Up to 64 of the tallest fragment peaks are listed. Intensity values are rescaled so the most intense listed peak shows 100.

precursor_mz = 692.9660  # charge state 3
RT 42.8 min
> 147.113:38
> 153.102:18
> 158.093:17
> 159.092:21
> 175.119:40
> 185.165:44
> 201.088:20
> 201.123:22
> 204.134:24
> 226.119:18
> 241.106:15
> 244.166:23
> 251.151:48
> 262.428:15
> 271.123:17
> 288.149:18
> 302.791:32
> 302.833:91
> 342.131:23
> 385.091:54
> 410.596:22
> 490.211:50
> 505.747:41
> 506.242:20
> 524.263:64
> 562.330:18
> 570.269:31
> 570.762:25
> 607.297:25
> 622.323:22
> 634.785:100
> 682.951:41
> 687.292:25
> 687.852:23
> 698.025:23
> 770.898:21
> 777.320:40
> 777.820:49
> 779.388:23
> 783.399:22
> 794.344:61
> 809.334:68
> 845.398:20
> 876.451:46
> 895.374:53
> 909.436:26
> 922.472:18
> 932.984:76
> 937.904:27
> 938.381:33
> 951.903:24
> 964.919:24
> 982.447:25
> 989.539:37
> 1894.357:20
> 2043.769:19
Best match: MRSDGFDEESQRDYWR (probable)
PTMs: none | Theoretical neutral mass: 2075.8756 Da | Precursor error: +0.3 ppm | Explained intensity: 42% | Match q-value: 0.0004 | Source protein: NKAP domain containing 1 (Nkapd1, E9PUQ3)
Peak annotations:
y1: 175.119
y3: 524.263
y7²⁺: 505.747
y8²⁺: 570.269
y9²⁺: 634.785
y12²⁺: 794.344
y14²⁺: 895.374
b2: 288.149
b4: 490.211
b7: 809.334
b8: 938.381
b13²⁺: 777.320
b15²⁺: 951.903
y1-NH3: 158.093
y15-NH3²⁺: 964.919
b2-NH3: 271.123
precursor-NH3³⁺: 687.292
Imm-W: 159.092
b13²⁺ iso1: 777.820

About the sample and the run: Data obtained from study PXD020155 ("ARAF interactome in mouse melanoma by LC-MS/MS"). The sample was sourced from Mus musculus. Recorded for this sample: strain: NRAS-mutated mouse melanoma cells; material: cultured melanoma cells; medium: HAM F-12 with 10% fetal bovine serum; extract: anti-ARAF immunoprecipitation, on-bead tryptic digest. Cleavage enzyme: trypsin. The peptide ions were fragmented by HCD; the mass spectrometer was Q Exactive HF-X.